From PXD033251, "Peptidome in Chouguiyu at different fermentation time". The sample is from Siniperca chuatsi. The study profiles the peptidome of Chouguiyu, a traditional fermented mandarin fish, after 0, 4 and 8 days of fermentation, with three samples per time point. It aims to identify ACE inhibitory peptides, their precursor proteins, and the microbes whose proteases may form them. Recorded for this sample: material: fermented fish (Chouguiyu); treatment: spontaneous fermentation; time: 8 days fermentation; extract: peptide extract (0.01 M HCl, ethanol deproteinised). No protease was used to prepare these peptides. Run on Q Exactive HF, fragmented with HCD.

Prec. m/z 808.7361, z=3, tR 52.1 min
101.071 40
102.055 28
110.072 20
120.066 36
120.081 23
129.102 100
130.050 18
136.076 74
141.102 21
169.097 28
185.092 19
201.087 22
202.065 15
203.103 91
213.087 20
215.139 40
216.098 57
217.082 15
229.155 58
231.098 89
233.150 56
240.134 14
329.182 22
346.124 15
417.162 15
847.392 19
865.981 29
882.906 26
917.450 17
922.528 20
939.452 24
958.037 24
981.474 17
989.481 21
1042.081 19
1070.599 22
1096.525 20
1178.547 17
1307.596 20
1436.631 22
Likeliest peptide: TENGEYSRQLEEKEALVSQLT
Estimated confidence: 99%
Modifications: none | Explained intensity: 60% | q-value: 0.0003
Interpreted peaks: 120.066 (y(1)) | 233.150 (y(2)) | 865.981 (y(15)^2) | 231.098 (b(2)) | 1178.547 (b(10)) | 1307.596 (b(11)) | 1436.631 (b(12)) | 847.392 (b(14)^2) | 882.906 (b(15)^2) | 939.452 (b(16)^2) | 1096.525 (b(19)^2) | 102.055 (y(1)-H2O) | 215.139 (y(2)-H2O) | 213.087 (b(2)-H2O) | 203.103 (a(2)) | 201.087 (internal EA) | 216.098 (internal SQ) | 329.182 (internal KEA) | 101.071 (imm(Q)) | 136.076 (imm(Y))